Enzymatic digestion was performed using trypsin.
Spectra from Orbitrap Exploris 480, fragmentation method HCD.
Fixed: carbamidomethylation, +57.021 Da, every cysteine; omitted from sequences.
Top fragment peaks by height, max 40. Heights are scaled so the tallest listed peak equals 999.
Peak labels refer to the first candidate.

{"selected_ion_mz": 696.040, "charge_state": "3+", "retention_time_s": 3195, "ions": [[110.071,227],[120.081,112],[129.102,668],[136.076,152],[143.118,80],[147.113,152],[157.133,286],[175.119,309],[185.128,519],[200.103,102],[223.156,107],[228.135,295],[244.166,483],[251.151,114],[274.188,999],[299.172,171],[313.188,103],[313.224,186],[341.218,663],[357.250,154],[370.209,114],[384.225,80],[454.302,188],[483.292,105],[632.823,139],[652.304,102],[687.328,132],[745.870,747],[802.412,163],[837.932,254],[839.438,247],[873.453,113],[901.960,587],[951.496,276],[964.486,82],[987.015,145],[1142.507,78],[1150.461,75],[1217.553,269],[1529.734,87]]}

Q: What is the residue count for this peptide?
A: 20 amino acid residues.

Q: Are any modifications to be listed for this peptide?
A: Nope.

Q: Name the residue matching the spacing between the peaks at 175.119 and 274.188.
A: The match is valine (V): gap 99.069, residue mass 99.068.

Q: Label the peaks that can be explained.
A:
* 175.119 = y1 +R
* 274.188 = y2 +V
* 839.438 = y7
* 632.823 = y11^2
* 745.870 = y13^2 +PE
* 802.412 = y14^2 +I
* 837.932 = y15^2 +A
* 873.453 = y16^2 +A
* 901.960 = y17^2 +G
* 951.496 = y18^2 +V
* 987.015 = y19^2 +A
* 185.128 = b2 +IA
* 341.218 = b4 +VG
* 483.292 = b6 +AA
* 157.133 = a2
* 313.224 = a4
* 200.103 = internal GAA
* 228.135 = internal AVG
* 299.172 = internal AVGA
* 313.188 = internal GAAI
* 652.304 = internal PEGRPD
* 110.071 = imm(H)

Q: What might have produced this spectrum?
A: IAVGAAIPEGRPDHAEIDVR [99%]

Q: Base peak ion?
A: The ion observed at m/z 274.188 is y2. It represents the last 2 residues (VR), charge 1+.

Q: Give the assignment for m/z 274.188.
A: The ion observed at m/z 274.188 is y2. It represents the last 2 residues (VR), charge 1+.